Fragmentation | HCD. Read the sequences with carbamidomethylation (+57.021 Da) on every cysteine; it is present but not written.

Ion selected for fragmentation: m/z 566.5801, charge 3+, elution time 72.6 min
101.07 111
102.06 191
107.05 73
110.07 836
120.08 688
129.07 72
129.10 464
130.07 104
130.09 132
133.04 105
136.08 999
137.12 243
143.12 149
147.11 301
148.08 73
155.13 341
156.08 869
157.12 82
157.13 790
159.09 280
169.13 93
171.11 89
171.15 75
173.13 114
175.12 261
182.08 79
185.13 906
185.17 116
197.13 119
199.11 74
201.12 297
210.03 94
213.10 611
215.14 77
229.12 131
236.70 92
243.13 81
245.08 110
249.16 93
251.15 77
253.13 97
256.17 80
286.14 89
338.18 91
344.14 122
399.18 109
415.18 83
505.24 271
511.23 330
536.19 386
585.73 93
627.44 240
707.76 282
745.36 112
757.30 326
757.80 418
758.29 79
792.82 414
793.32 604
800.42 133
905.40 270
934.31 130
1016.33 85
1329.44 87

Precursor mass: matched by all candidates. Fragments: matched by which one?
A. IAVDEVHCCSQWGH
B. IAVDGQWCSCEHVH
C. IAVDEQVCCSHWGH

Answer: A (IAVDEVHCCSQWGH).

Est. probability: 0.99
Assignments: immonium Q at 101.07, immonium E at 102.06, immonium H at 110.07, immonium C(cam) at 133.04, y1 at 156.08, a2 at 157.13, immonium W at 159.09, b2 at 185.13, y2 at 213.10, int(AVD) at 286.14, int(VDE) at 344.14, y3 at 399.18, int(AVDE) at 415.18, y8^2 at 536.19, y9^2 at 585.73, y11^2 at 707.76, y12^2 at 757.30, y12^2 13C at 757.80, y13^2 at 792.82, y13^2 13C at 793.32, y7 at 934.31